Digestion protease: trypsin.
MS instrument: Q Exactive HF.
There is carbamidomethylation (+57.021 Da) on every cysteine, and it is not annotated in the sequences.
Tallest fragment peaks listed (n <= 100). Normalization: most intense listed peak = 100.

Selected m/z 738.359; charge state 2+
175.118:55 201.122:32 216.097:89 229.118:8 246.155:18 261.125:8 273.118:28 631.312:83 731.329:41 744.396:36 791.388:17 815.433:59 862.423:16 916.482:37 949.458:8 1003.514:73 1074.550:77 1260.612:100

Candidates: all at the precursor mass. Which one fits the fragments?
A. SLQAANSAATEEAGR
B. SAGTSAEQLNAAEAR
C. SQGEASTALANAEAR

The answer is SQGEASTALANAEAR, option C.

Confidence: very high
Peak labels: 1260.61 = y(13), 216.10 = b(2), 631.31 = y(6), 1074.55 = y(11), 1003.51 = y(10), 815.43 = y(8), 175.12 = y(1), 916.48 = y(9), 744.40 = y(7), 273.12 = b(3), 246.16 = y(2)